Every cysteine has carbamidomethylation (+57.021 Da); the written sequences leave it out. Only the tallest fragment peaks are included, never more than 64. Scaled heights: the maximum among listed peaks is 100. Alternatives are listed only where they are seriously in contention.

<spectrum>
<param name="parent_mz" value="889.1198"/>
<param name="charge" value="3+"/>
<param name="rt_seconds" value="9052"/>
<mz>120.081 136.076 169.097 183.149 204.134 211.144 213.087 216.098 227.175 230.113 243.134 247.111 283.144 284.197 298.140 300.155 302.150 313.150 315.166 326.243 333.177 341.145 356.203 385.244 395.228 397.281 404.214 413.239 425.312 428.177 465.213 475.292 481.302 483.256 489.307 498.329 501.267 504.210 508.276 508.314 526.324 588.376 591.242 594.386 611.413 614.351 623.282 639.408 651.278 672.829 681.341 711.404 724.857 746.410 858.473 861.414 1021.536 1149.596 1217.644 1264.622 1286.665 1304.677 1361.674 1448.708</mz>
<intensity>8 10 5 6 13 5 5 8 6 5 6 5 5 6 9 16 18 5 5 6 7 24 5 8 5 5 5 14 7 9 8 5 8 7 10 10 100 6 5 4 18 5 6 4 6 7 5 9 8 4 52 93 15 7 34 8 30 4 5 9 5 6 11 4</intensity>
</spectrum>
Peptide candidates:
1. LEGLLLGYGSN(+0.98)VSPN(+0.98)QYFPLPAEGK 0.85
2. something unlisted 0.15
PTMs: deamidation on N11 and deamidation on N15
Elemental formula: C123H185N27O39
Cleavages seen: 17 of 24
Protein: Target of Nesh-SH3 (ABI3BP, Q7Z7G0)
Organism: Homo sapiens
Residues the ladder does not order: L1-E2, G7-V12, G24-K25
Marked peaks: 501.267 -> y5 | 711.404 -> y7 | 681.341 -> y12++ | 858.473 -> y8 | 1021.536 -> y9 | 341.145 -> internal PN(+0.98)Q | 526.324 -> b5 | 300.155 -> b3 | 724.857 -> y13++ | 413.239 -> b4 | 204.134 -> y2 | 1361.674 -> y12 | 136.076 -> immonium Y | 498.329 -> a5 | 639.408 -> b6 | 298.140 -> internal PAE | 428.177 -> internal SPN(+0.98)Q | 1264.622 -> y11 | 385.244 -> a4 | 120.081 -> immonium F | 651.278 -> internal PN(+0.98)QYF | 333.177 -> y3 | 614.351 -> y6 | 483.256 -> y5-H2O | 611.413 -> a6 | 504.210 -> internal PN(+0.98)QY | 243.134 -> b2 | 183.149 -> internal PL-CO | 284.197 -> internal GLL | 1304.677 -> b13 | 227.175 -> internal LL | 1286.665 -> b13-H2O | 315.166 -> y3-H2O | 356.203 -> y7++ | 1217.644 -> b12 | 508.276 -> internal PLPAE | 395.228 -> b4-H2O | 169.097 -> internal PA | 397.281 -> internal GLLL | 404.214 -> y4 | 213.087 -> internal PN(+0.98) | 211.144 -> internal PL | 1149.596 -> y10 | 672.829 -> y12-NH3++ | 508.314 -> b5-H2O | 1448.708 -> y13

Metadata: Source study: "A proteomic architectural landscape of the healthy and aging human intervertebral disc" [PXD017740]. Taxon: Homo sapiens. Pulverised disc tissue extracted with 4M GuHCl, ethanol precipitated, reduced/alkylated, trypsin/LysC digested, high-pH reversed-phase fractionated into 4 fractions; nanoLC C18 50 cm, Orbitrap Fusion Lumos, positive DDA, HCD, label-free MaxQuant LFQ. Experimental condition: material: intervertebral disc; extract: 4M guanidine hydrochloride extract, tryptic peptides; fraction: high pH reversed-phase fraction 2. The peptides result from digestion with trypsin. Which instrument and fragmentation? Orbitrap Fusion Lumos and HCD.